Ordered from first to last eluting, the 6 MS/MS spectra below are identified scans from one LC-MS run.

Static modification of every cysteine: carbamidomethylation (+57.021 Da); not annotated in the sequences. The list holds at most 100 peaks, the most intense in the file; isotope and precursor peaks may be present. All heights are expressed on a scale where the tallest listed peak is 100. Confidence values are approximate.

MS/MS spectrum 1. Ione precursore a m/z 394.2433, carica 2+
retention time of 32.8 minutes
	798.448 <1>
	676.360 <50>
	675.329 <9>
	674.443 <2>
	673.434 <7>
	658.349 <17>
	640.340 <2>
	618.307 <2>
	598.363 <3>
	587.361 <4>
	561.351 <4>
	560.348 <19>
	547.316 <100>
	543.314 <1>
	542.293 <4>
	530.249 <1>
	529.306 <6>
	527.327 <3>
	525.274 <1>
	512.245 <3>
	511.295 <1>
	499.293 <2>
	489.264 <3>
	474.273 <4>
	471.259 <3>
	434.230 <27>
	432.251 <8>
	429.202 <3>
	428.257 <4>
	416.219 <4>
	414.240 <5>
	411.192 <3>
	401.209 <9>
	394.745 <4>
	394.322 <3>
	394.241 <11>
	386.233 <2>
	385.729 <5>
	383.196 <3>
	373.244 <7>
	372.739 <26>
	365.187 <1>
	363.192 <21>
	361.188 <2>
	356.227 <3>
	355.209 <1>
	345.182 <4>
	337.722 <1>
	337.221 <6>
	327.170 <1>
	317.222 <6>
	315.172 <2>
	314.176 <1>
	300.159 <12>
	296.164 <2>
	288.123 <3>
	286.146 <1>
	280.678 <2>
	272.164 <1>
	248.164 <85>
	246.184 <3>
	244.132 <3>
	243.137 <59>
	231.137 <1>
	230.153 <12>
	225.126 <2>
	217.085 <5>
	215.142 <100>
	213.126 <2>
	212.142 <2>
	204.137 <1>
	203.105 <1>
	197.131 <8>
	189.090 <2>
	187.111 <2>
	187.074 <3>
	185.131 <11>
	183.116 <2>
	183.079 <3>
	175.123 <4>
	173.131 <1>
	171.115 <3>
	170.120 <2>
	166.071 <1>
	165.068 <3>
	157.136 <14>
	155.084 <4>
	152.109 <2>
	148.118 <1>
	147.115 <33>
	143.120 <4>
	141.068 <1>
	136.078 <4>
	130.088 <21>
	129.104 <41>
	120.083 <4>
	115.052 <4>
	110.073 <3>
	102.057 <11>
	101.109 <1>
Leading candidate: NLKGEVK 90%
Chemical formula: C34H62N10O11
Theoretical neutral mass: 786.4600 Da
Error: +15.3 ppm
Bond coverage: 5 of 6
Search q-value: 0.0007
Taxon: Carnobacterium divergens
Order taken from the database: G4-E5
Fragment ions: 101.109 = immonium K, 102.057 = immonium E, 129.104 = y(1)-18, 130.088 = y(1)-17, 147.115 = y(1), 148.118 = y(1) 13C, 246.184 = y(2), 272.164 = y(5)-17(2+), 280.678 = y(5)(2+), 337.221 = y(6)(2+), 337.722 = y(6)(2+) 13C, 385.729 = parent-17(2+), 386.233 = parent-17(2+) 13C, 394.241 = parent(2+), 394.745 = parent(2+) 13C, 414.240 = y(4)-18, 432.251 = y(4), 525.274 = b(5)-17, 560.348 = y(5), 561.351 = y(5) 13C, 673.434 = y(6), 674.443 = y(6) 13C
Likely co-fragmented peptide: LELADTK, 2+, precursor 395.23. Ions: 243.137 = b(2), 248.164 = y(2), 363.192 = y(3), 434.230 = y(4), 542.293 = b(5), 547.316 = y(5), 676.360 = y(6)

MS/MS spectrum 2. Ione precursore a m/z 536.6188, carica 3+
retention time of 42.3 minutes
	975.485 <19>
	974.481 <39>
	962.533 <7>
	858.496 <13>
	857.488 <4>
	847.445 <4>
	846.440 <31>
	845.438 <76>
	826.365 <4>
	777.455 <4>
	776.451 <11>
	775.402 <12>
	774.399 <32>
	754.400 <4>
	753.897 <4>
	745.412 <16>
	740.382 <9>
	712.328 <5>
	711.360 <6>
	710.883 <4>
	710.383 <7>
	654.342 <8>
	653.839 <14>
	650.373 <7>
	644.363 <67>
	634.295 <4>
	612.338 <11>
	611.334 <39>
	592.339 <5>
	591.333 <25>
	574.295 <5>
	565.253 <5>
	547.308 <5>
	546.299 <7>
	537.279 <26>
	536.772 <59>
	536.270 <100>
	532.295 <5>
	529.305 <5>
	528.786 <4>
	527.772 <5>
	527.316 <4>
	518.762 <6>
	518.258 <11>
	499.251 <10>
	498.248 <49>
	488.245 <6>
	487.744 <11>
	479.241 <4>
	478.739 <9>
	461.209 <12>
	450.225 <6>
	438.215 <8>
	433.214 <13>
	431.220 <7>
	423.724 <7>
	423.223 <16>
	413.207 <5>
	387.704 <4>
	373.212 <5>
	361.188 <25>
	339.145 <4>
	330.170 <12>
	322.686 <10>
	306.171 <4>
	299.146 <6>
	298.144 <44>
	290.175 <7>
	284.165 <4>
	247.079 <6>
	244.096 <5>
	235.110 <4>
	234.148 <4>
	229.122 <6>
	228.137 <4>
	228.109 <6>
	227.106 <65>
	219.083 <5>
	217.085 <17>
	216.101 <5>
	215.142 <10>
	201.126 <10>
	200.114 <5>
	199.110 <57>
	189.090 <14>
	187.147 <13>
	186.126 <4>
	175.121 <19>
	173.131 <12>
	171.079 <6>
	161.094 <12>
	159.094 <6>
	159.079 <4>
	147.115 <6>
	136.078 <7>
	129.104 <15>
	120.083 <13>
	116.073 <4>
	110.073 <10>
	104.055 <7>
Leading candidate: TSINETWGKPAFTR 90%
Chemical formula: C72H110N20O22
Theoretical neutral mass: 1606.8104 Da
Error: +15.0 ppm
Bond coverage: 8 of 13
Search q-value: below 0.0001
Order taken from the database: N4-E5, G8-K9, P10-T13
Fragment ions: 120.083 = immonium F, 159.094 = immonium W, 161.094 = a(2), 171.079 = b(2)-18, 175.121 = y(1), 189.090 = b(2), 284.165 = b(3)-18, 532.295 = y(9)(2+), 591.333 = y(5), 592.339 = y(5) 13C, 653.839 = y(11)(2+), 654.342 = y(11)(2+) 13C, 710.383 = y(12)(2+), 710.883 = y(12)(2+) 13C, 753.897 = y(13)(2+), 754.400 = y(13)(2+) 13C, 776.451 = y(7), 777.455 = y(7) 13C, 962.533 = y(8)

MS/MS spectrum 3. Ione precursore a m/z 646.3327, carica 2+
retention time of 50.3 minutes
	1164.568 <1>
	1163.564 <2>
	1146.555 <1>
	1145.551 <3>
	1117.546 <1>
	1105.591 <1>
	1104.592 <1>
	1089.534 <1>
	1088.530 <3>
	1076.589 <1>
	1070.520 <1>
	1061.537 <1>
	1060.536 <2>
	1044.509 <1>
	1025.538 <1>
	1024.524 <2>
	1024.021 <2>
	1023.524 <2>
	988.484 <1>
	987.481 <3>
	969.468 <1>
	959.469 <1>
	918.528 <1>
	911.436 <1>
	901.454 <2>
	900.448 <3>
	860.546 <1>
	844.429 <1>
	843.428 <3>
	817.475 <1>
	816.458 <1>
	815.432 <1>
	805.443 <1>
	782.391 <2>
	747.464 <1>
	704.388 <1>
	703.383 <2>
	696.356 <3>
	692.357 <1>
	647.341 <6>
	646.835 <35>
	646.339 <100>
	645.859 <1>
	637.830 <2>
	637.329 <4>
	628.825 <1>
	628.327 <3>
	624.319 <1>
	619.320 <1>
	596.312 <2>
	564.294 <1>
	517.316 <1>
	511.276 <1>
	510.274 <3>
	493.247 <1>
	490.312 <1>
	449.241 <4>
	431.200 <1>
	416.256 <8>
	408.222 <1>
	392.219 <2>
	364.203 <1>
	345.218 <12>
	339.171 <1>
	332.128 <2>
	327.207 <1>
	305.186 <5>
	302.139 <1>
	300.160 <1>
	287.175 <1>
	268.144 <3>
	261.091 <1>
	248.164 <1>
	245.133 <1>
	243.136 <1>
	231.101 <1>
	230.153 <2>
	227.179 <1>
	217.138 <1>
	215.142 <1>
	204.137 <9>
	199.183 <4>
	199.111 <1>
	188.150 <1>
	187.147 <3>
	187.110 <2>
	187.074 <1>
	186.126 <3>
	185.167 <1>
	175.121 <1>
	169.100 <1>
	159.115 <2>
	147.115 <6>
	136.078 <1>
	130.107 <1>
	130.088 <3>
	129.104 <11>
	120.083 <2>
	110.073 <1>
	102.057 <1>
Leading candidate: (-17.03)-QRIEWFGSTGK 99%
Chemical formula: C59H86N16O17
Theoretical neutral mass: 1290.6357 Da
Error: +11.7 ppm
Bond coverage: 9 of 10
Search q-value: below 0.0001
Taxon: Carnobacterium divergens
Order taken from the database: Q1-R2
Fragment ions: 102.057 = immonium E, 120.083 = immonium F, 129.104 = y(1)-18, 130.088 = y(1)-17, 130.107 = y(1)-18 13C, 147.115 = y(1), 186.126 = y(2)-18, 187.110 = y(2)-17, 204.137 = y(2), 215.142 = int(IE-28), 243.136 = int(IE), 268.144 = b(2), 287.175 = y(3)-18, 305.186 = y(3), 364.203 = b(3)-17, 392.219 = y(4), 449.241 = y(5), 493.247 = b(4)-17, 510.274 = b(4), 511.276 = b(4) 13C, 596.312 = y(6), 637.329 = parent-18(2+), 637.830 = parent-18(2+) 13C, 696.356 = b(5), 782.391 = y(7), 815.432 = a(6), 843.428 = b(6), 844.429 = b(6) 13C, 900.448 = b(7), 901.454 = b(7) 13C, 911.436 = y(8), 969.468 = b(8)-18, 987.481 = b(8), 988.484 = b(8) 13C, 1060.536 = a(9), 1061.537 = a(9) 13C, 1070.520 = b(9)-18, 1088.530 = b(9), 1089.534 = b(9) 13C, 1145.551 = b(10), 1146.555 = b(10) 13C
Likely co-fragmented peptide: SVGELLQNQFR, 2+, precursor 645.85. Ions: 175.121 = y(1), 564.294 = y(4), 692.357 = y(5), 805.443 = y(6), 918.528 = y(7), 1104.592 = y(9)

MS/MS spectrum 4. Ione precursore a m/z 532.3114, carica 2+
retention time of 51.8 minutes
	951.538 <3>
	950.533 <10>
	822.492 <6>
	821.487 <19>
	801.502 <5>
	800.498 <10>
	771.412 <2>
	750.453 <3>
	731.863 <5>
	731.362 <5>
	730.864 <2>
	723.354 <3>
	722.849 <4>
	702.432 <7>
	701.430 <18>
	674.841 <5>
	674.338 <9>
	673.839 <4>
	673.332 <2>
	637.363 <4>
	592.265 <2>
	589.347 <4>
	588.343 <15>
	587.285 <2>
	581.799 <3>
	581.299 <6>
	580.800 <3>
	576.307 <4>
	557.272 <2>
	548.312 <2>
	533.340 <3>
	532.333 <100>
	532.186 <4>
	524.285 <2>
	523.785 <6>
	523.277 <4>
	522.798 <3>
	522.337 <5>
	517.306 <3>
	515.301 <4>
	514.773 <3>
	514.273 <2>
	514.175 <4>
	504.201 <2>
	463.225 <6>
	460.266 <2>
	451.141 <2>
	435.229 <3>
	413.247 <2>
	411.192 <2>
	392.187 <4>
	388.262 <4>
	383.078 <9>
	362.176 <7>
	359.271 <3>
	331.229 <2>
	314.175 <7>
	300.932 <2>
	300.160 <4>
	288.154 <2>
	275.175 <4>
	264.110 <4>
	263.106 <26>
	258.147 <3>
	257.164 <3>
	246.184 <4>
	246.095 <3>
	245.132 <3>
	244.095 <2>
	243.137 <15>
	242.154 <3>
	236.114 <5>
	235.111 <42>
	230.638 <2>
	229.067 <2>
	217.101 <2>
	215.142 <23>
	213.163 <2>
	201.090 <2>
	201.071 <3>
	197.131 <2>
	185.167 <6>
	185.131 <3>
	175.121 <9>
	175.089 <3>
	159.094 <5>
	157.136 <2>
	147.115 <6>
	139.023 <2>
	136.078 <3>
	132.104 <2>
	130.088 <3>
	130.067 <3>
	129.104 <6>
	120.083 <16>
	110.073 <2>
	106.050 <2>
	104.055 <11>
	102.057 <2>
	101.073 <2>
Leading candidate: IEALDYIVK 99%
Chemical formula: C50H82N10O15
Theoretical neutral mass: 1062.5961 Da
Error: +11.4 ppm
Bond coverage: 8 of 8
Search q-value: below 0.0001
Order taken from the database: none
Fragment ions: 102.057 = immonium E, 129.104 = y(1)-18, 130.088 = y(1)-17, 136.078 = immonium Y, 147.115 = y(1), 215.142 = a(2), 243.137 = b(2), 246.184 = y(2), 300.160 = int(ALD), 314.175 = b(3), 359.271 = y(3), 392.187 = int(LDY), 463.225 = int(ALDY), 522.337 = y(4), 637.363 = y(5), 750.453 = y(6), 821.487 = y(7), 822.492 = y(7) 13C, 950.533 = y(8), 951.538 = y(8) 13C

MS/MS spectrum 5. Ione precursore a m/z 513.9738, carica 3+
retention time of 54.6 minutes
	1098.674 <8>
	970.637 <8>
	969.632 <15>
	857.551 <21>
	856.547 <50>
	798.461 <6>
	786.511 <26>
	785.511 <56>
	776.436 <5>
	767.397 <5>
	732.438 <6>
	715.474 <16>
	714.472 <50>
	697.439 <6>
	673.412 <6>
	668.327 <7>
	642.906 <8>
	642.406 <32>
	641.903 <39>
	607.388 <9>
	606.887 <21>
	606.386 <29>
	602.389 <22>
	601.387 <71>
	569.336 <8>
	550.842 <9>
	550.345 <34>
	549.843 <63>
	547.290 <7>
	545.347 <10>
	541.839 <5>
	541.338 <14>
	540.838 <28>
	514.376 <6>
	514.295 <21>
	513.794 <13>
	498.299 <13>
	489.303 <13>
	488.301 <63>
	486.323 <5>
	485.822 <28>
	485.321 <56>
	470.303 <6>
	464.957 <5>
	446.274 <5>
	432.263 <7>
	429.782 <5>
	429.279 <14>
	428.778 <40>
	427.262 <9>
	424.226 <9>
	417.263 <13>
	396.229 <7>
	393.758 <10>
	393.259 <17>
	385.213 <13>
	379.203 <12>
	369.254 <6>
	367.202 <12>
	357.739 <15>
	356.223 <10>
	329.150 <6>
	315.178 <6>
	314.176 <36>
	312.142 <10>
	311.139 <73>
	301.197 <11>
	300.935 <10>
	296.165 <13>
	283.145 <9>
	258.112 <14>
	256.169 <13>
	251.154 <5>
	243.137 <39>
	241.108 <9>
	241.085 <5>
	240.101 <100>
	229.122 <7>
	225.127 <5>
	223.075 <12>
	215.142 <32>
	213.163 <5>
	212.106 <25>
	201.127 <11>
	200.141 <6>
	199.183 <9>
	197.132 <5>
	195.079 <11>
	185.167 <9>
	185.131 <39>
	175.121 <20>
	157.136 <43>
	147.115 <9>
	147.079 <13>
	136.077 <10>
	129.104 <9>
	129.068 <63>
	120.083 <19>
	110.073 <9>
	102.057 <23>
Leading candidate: EQALELAALLANKR 99%
Chemical formula: C67H118N20O21
Theoretical neutral mass: 1538.8780 Da
Error: +14.0 ppm
Bond coverage: 11 of 13
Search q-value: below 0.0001
Taxon: Carnobacterium divergens
Order taken from the database: E1-Q2, N12-K13
Fragment ions: 102.057 = a(1), 157.136 = int(AL-28), 175.121 = y(1), 185.131 = int(AL), 215.142 = int(LE-28), 225.127 = int(LE-18), 240.101 = b(2)-18, 241.085 = b(2)-17, 243.137 = int(LE), 256.169 = int(LAA), 258.112 = b(2), 296.165 = int(ALE-18), 301.197 = y(5)(2+), 311.139 = b(3)-18, 312.142 = b(3)-18 13C, 314.176 = int(ALE), 315.178 = int(ALE) 13C, 329.150 = b(3), 356.223 = int(LEL), 357.739 = y(6)(2+), 369.254 = int(LAAL), 385.213 = int(ELAA), 393.259 = y(7)(2+), 393.758 = y(7)(2+) 13C, 417.263 = y(3), 424.226 = b(4)-18, 427.262 = int(ALEL), 428.778 = y(8)(2+), 429.279 = y(8)(2+) 13C, 429.782 = y(8)(2+) 13C2, 485.321 = y(9)(2+), 485.822 = y(9)(2+) 13C, 486.323 = y(9)(2+) 13C2, 488.301 = y(4), 489.303 = y(4) 13C, 540.838 = y(10)-18(2+), 541.338 = y(10)-18(2+) 13C, 541.839 = y(10)-18(2+) 13C2, 549.843 = y(10)(2+), 550.345 = y(10)(2+) 13C, 550.842 = y(10)(2+) 13C2, 601.387 = y(5), 602.389 = y(5) 13C, 606.386 = y(11)(2+), 606.887 = y(11)(2+) 13C, 607.388 = y(11)(2+) 13C2, 641.903 = y(12)(2+), 642.406 = y(12)(2+) 13C, 642.906 = y(12)(2+) 13C2, 697.439 = y(6)-17, 714.472 = y(6), 715.474 = y(6) 13C, 785.511 = y(7), 786.511 = y(7) 13C, 856.547 = y(8), 857.551 = y(8) 13C, 969.632 = y(9), 970.637 = y(9) 13C, 1098.674 = y(10)

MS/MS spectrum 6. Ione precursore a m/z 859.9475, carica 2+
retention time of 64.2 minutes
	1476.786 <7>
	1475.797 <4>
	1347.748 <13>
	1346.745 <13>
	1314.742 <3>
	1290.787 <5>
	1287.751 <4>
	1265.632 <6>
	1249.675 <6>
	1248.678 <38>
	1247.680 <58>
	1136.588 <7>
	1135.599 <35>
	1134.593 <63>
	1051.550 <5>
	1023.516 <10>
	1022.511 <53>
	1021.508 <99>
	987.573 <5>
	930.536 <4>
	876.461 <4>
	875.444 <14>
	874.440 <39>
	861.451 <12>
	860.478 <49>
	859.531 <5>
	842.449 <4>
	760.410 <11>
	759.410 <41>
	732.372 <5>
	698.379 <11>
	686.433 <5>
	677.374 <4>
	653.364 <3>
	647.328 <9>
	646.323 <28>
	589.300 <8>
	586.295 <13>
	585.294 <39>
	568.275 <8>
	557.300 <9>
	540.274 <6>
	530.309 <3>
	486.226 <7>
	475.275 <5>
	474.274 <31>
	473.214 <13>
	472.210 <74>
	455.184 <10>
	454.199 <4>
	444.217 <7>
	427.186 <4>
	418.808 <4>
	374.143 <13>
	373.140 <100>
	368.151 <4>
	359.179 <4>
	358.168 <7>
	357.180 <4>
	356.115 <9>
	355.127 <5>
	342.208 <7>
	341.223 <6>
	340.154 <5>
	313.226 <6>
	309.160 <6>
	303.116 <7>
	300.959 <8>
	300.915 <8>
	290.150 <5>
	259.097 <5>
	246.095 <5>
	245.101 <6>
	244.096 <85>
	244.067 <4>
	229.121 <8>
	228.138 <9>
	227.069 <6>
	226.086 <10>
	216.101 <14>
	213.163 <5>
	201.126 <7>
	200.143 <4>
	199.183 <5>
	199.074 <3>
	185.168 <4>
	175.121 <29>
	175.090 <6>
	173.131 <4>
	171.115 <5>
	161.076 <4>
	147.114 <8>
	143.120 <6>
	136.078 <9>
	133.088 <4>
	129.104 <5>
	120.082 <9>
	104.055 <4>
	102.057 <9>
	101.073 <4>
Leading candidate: NEEVLIFDIGDALDR 99%
Chemical formula: C75H119N19O27
Theoretical neutral mass: 1717.8523 Da
Error: +16.4 ppm
Bond coverage: 12 of 14
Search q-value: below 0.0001
Order taken from the database: N1-E2, A12-L13
Fragment ions: 102.057 = immonium E, 120.082 = immonium F, 175.121 = y(1), 185.168 = int(VL-28), 201.126 = int(EV-28), 213.163 = int(VL), 216.101 = a(2), 226.086 = b(2)-18, 227.069 = b(2)-17, 229.121 = int(EV), 244.096 = b(2), 245.101 = b(2) 13C, 259.097 = int(EE), 290.150 = y(2), 340.154 = int(EEV-18), 342.208 = int(EVL), 355.127 = b(3)-18, 356.115 = b(3)-17, 357.180 = int(IGDA), 358.168 = int(EEV), 373.140 = b(3), 374.143 = b(3) 13C, 444.217 = a(4), 454.199 = b(4)-18, 455.184 = b(4)-17, 472.210 = b(4), 473.214 = b(4) 13C, 474.274 = y(4), 475.275 = y(4) 13C, 557.300 = a(5), 568.275 = b(5)-17, 585.294 = b(5), 586.295 = b(5) 13C, 589.300 = y(5), 646.323 = y(6), 647.328 = y(6) 13C, 698.379 = b(6), 759.410 = y(7), 760.410 = y(7) 13C, 874.440 = y(8), 875.444 = y(8) 13C, 1021.508 = y(9), 1022.511 = y(9) 13C, 1023.516 = y(9) 13C2, 1134.593 = y(10), 1135.599 = y(10) 13C, 1247.680 = y(11), 1248.678 = y(11) 13C, 1249.675 = y(11) 13C2, 1346.745 = y(12), 1347.748 = y(12) 13C, 1475.797 = y(13)
Likely co-fragmented peptide: GIGIIDVM(+15.99)NLFGAGAVR, 2+, precursor 859.98. Ions: 171.115 = b(2), 228.138 = b(3), 341.223 = b(4), 530.309 = y(6), 1051.550 = y(10)

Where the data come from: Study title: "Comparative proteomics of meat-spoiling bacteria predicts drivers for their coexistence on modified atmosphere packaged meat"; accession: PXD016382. Sample details: material: bacterial cells; medium: meat simulation medium; time: exponential growth phase. Proteolysis was carried out with trypsin. Instrument: Q Exactive HF-X; fragmentation: HCD.